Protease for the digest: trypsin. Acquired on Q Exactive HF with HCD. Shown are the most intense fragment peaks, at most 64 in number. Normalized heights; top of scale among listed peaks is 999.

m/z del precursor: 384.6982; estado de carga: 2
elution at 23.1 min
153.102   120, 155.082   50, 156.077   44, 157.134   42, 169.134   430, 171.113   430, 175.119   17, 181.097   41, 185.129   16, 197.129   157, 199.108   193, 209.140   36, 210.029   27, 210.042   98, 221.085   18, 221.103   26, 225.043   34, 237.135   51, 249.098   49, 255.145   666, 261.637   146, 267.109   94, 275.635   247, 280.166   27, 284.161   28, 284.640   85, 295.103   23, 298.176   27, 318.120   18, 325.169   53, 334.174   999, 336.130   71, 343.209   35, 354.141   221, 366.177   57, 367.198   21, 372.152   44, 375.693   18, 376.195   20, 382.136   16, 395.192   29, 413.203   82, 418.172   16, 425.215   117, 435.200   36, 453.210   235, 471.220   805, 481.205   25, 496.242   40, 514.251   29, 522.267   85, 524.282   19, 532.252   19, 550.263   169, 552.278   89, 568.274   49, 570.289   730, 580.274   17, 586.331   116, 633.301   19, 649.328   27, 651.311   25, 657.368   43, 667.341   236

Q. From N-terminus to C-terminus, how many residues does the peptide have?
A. It contains 7 residues.

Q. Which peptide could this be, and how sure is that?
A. TPVSEHV
Confidence in the match: very strong

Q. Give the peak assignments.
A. y6^2 = 334.174, y4 = 471.220, y5 = 570.289, y2 = 255.145, a2 = 171.113, internal-PV-CO = 169.134, y6 = 667.341, y4-H2O = 453.210, internal-SEH = 354.141, b2 = 199.108, internal-PVSEH = 550.263, internal-PV = 197.129, internal-EH = 267.109, y5-H2O = 552.278, internal-PVSE = 413.203, internal-SEH-H2O = 336.130, y3-H2O = 366.177, y6-H2O^2 = 325.169, y2-H2O = 237.135, internal-EH-H2O = 249.098, b2-H2O = 181.097, b5-H2O = 496.242, b5 = 514.251, internal-PVS = 284.161, b3 = 298.176, b3-H2O = 280.166, y6-H2O = 649.328, b6 = 651.311, b4-H2O = 367.198, b6-H2O = 633.301, precursor-H2O^2 = 375.693

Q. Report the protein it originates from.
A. Albumin (Alb, P07724), residues 491 to 497.

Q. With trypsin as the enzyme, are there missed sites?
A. No missed cleavages.

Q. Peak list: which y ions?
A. y2, y4, y5 and y6.